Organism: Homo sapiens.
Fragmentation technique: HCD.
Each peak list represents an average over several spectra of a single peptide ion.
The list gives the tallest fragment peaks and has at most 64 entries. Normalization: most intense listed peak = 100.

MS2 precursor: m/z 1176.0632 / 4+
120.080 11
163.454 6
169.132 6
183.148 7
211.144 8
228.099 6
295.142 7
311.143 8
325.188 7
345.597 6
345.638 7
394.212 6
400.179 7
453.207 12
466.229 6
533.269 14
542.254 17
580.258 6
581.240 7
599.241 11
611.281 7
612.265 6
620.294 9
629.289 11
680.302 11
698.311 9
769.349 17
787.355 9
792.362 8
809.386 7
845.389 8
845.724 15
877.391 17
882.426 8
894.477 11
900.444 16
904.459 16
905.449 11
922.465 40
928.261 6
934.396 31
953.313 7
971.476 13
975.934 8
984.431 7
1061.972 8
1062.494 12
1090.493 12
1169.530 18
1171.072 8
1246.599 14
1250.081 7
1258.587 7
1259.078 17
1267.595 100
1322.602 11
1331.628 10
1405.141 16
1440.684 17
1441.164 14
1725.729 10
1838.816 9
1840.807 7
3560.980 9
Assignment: YFSSNPIIPSQSAASSAIAFQPVGTGGVQLC[Carbamidomethyl]GGGSTGSKGPC[Carbamidomethyl]SPSSSR
Est. probability: 90%
Protein: Corneodesmosin (CDSN, Q15517); Protein positions: 350-397; Residues whose order the peaks leave open: Y1-F2, S3-N5, P6-I7, P9-I18, P22-V23, G24-T25, G27-Q29, C31-S38, P41-C42, P44-R48
Peak assignments: imm F 120.080 | PI-CO internal 183.148 | PI internal 211.144 | b2 311.143 | NPI internal 325.188 | PSQS internal 400.179 | y5 533.269 | PSQSAA internal 542.254 | b5-H2O 581.240 | b5 599.241 | y6 620.294 | b7-NH3 792.362 | b7 809.386 | y27+++ 845.389 | y27+++ 13C 845.724 | y8 877.391 | a8 894.477 | b8-H2O 904.459 | b8-NH3 905.449 | b8 922.465 | y9 934.396 | y22++ 1061.972 | y10 1062.494 | y23++ 1090.493 | y25++ 1169.530 | y27-H2O++ 1258.587 | y27-NH3++ 1259.078 | y27++ 1267.595 | y28-H2O++ 1322.602 | y28++ 1331.628 | y29++ 1405.141 | y30++ 1440.684 | y30++ 13C 1441.164 | y18 1725.729 | y19 1838.816